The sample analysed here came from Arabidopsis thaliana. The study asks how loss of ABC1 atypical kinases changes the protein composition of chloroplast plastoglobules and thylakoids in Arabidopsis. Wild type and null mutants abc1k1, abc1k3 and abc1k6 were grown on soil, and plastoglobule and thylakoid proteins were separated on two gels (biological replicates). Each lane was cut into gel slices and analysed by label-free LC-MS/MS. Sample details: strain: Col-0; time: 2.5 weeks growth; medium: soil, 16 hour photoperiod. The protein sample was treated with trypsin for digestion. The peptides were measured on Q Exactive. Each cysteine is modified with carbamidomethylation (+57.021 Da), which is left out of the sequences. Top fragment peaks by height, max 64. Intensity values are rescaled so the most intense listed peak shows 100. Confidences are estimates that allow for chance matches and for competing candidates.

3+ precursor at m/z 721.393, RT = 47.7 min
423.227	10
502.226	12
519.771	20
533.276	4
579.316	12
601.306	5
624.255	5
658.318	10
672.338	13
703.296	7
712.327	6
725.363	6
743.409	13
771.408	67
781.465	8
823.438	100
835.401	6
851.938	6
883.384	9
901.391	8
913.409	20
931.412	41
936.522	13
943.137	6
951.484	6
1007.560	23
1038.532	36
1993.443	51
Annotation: {"y3": 423.227, "b4": 502.226, "y5": 579.316, "b5": 601.306, "b6": 658.318, "internal-PSW[Dioxidation]VGI": 672.338, "a7": 743.409, "b7": 771.408, "y7": 823.438, "y8": 936.522, "y9": 1007.560, "b10-H2O": 1038.532}
Best candidate: VPSW[Dioxidation]VGIPTSVALPFGVFEK (confidence 35%); else other (confidence 65%)
Observed mass: 2161.157 Da